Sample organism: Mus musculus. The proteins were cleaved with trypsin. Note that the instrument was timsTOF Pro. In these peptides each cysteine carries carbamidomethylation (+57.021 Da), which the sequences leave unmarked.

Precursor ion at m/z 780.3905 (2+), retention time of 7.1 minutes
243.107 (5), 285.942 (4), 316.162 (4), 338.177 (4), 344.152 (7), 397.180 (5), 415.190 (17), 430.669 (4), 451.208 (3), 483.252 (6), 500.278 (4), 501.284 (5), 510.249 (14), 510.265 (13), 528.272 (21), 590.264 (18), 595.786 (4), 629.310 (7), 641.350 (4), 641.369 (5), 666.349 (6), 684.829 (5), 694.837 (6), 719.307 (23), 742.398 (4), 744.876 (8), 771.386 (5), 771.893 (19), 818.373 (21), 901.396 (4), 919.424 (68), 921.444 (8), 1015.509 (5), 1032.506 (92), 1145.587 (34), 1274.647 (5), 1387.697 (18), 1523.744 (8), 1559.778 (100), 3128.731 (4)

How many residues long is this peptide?
The peptide is 14 residues long.

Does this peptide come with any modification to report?
No reportable modification.

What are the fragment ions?
338.18 y2 | 590.26 y4 | 719.31 y5 | 818.37 y6 | 919.42 y7 | 1032.51 y8 | 1145.59 y9 | 1387.70 y12 | 744.88 y13 2+ | 415.19 b5 | 528.27 b6 | 641.37 b7 | 742.40 b8 | 901.40 y7-H2O | 451.21 y7-H2O 2+ | 397.18 b5-H2O | 510.27 b6-H2O | 684.83 b13-NH3 2+ | 500.28 a6 | 771.39 prec-H2O 2+ | 1559.78 prec | 243.11 int(GGQ) | 344.15 int(TGGQ)

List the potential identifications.
* ATGGQIITVEDHYR | very high